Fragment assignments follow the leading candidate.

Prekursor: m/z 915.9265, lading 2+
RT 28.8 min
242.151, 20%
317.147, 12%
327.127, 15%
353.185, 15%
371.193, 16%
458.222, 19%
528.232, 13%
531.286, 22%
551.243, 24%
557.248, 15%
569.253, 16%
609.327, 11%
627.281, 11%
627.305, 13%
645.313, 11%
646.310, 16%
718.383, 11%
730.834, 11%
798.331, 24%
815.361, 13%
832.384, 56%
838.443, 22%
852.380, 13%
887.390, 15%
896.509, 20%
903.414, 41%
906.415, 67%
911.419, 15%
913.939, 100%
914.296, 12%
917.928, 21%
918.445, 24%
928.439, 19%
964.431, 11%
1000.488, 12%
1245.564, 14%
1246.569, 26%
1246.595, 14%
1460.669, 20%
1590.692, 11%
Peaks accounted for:
ion	m/z
y5	531.286
y6	646.310
y8	832.384
y9	903.414
y13	1245.564
y15	1460.669
y15^2+	730.834
b2	242.151
b3	371.193
b4	458.222
b8	815.361
b9	928.439
b3-H2O	353.185
b5-NH3	569.253
b8-NH3	798.331
b9-NH3	911.419
Best hit: QLESQGGDIAGEDSATPR (99%)
Modifications: none | Precursor error: -0.4 ppm | Intensity explained: 40% | Cleavages seen: 9 of 17 | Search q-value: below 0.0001 | Precursor neutral mass: 1829.838 Da | Residues the ladder does not order: Q1-L2, G6-D8, G11-E12, S14-R18

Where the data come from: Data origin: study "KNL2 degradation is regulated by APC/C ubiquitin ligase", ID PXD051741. Sample: Arabidopsis thaliana. GS-tagged KNL2 was affinity-purified on IgG magnetic beads from PSB-D cell extracts, separated by SDS-PAGE, and the gel lanes were sliced and digested in-gel with trypsin. Peptides were run on a C18 nanoLC coupled to a maXis plus UHR-QTOF with DDA and CID. The sample: extract: IgG bead affinity purification, in-gel tryptic digest. Proteins were subjected to digestion with trypsin. Instrument | maXis.